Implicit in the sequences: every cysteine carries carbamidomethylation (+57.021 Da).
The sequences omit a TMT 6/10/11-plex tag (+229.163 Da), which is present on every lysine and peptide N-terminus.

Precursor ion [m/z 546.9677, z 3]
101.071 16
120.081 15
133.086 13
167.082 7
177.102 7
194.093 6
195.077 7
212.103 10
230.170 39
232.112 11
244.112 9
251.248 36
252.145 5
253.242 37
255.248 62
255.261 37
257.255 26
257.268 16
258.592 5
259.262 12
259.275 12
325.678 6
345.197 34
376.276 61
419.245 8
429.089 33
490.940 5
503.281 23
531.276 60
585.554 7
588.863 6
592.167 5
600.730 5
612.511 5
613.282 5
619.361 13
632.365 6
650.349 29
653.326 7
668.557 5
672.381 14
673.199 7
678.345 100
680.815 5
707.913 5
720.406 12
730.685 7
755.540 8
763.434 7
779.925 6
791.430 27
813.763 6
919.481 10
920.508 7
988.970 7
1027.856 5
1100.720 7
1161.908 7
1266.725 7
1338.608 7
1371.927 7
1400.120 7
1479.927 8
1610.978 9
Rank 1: DWFLQTAGDK, probability 99%
Modifications: only the fixed ones
Formula: C70[13C]8H117N15[15N]2O21
Calculated monoisotopic mass: 1637.8819 Da
Error: -0.4 ppm
Matched intensity: 44%
Bonds covered: 7 of 9
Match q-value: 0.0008
Source protein: Glucose-6-phosphate isomerase (A0A3Q2G2P3)
Location: 226-235
Taxon: Cyprinodon variegatus
Observed mass: 1637.881 Da
Order not shown by the fragments: A7-D9
Marked peaks: 101.071 (immonium Q) | 120.081 (immonium F) | 230.170 (cleaved tag) | 345.197 (b1) | 376.276 (y1) | 503.281 (a2) | 531.276 (b2) | 619.361 (y4) | 650.349 (a3) | 678.345 (b3) | 720.406 (y5) | 763.434 (a4) | 791.430 (b4) | 919.481 (b5)

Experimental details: The sample material stems from Cyprinodon variegatus. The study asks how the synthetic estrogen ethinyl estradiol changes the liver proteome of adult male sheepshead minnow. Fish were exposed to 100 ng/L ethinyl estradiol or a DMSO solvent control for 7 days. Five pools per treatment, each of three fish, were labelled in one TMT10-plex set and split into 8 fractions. Recorded for this sample: run type: fraction series; material: liver; sex: male; TMT mix: 5 ethinyl estradiol 100 ng/L pools and 5 solvent control (DMSO) pools; time: 7 days exposure. The sample was digested using trypsin. Instrument used: LTQ Orbitrap Elite.